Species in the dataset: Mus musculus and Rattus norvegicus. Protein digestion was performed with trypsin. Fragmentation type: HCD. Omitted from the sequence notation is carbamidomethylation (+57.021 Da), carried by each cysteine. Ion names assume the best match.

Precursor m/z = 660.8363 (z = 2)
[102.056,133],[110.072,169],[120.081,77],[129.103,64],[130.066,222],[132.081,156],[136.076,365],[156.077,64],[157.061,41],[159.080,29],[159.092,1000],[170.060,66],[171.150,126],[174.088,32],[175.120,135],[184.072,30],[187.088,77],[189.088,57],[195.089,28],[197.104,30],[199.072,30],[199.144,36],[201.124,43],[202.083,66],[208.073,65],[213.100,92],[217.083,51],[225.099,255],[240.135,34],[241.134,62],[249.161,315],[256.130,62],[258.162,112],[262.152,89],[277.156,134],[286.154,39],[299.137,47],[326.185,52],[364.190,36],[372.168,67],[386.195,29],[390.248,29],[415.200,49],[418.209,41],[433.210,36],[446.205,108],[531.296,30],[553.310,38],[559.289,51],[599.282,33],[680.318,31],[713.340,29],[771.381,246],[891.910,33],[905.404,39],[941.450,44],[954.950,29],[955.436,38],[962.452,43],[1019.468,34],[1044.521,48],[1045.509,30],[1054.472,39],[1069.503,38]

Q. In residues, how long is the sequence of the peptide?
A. 12 residues long.

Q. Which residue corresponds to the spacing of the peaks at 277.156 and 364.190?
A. Observed difference: 87.034. Matching residue: serine (S). Residue mass: 87.032.

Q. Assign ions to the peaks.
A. y1 +H 156.077; y2 +G 213.100; y3 +I 326.185; y7 771.381; y7 2+ 386.195; y10 +SSV 1044.521; b2 +YL 277.156; b3 +S 364.190; y2-H2O 195.089; b4-H2O 433.210; a2 249.161; int(PSN) 299.137; int(PSNF) 446.205; int(PSNFI) 559.289; imm. H 110.072; imm. F 120.081; imm. Y 136.076

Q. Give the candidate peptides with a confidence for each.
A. YLSSVPSNFIGH
Probability: 99%
Lower-ranked matches: none found